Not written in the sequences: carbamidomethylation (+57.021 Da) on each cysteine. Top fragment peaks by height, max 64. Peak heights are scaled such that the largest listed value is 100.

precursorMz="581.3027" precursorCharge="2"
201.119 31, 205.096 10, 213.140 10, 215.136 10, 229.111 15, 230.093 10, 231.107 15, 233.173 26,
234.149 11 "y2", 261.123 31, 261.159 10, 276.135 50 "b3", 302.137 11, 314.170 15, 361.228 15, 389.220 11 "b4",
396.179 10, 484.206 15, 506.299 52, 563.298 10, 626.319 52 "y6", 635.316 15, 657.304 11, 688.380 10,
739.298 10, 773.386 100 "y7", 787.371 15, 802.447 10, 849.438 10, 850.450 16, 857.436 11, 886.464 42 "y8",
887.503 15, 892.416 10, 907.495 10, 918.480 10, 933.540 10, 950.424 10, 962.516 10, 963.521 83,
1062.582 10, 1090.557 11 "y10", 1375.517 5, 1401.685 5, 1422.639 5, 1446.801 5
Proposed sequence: AGFLFGAYTSK
Conf.: 99%
Competing matches: none in contention
Mods: none
Theoretical neutral mass: 1160.5866 Da
Mass error: +3.6 ppm
Intensity explained: 32%
Bonds covered: 5 of 10
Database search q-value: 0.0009
Neutral mass: 1160.591 Da

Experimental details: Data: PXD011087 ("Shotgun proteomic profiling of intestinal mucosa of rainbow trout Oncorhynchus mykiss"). Sample source (organism): Oncorhynchus mykiss. Recorded for this sample: material: posterior intestinal mucosa; treatment: mock exposure (sterile tryptic soya broth); time: 3 days post exposure; extract: FASP tryptic digest. Digestion of the proteins employed trypsin. MS instrument: TripleTOF 5600.